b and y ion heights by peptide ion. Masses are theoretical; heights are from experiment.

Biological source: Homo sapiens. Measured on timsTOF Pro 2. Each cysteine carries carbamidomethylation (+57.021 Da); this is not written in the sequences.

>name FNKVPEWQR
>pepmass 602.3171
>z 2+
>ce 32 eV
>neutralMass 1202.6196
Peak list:
489.282 [611] b(4)
715.352 [999] y(5)
715.377 [775] b(6)
814.421 [879] y(6)
942.516 [522] y(7)
$$$$

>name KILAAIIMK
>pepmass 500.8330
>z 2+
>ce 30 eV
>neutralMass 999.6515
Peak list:
278.153 [593] y(2)
391.237 [734] y(3)
426.307 [172] b(4)
497.345 [609] b(5)
504.321 [874] y(4)
575.359 [375] y(5)
610.429 [343] b(6)
646.396 [999] y(6)
759.480 [687] y(7)
872.564 [156] y(8)
$$$$

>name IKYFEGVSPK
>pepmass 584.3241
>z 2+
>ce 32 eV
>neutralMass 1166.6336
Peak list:
244.166 [512] y(2)
331.198 [512] y(3)
405.250 [154] b(3)
487.287 [295] y(5)
616.330 [563] y(6)
681.361 [410] b(5)
763.398 [551] y(7)
924.483 [602] b(8)
926.462 [999] y(8)
1054.557 [551] y(9)
$$$$

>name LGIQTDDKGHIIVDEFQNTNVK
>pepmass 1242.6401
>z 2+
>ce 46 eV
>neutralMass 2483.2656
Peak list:
628.330 [680] b(6)
928.473 [569] b(9)
1065.532 [943] b(10)
1178.616 [139] b(11)
1505.796 [999] b(14)
1613.828 [569] y(14)
$$$$

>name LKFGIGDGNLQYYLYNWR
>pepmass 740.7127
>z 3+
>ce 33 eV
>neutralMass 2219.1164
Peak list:
319.656 [182] y(4)^2
361.198 [342] y(2)
376.198 [286] y(5)^2
389.255 [196] b(3)
446.276 [168] b(4)
451.740 [678] b(9)^2
475.241 [259] y(3)
572.311 [196] b(11)^2
616.382 [328] b(6)
638.305 [175] y(4)
653.843 [154] b(12)^2
659.833 [692] y(9)^2
731.409 [182] b(7)
751.389 [342] y(5)
902.473 [196] b(9)
914.452 [999] y(6)
916.442 [112] y(15)^2
930.470 [440] b(16)^2
1015.557 [489] b(10)
1077.515 [384] y(7)
1143.616 [265] b(11)
1205.574 [70] y(8)
1306.679 [412] b(12)
1489.722 [70] y(11)
$$$$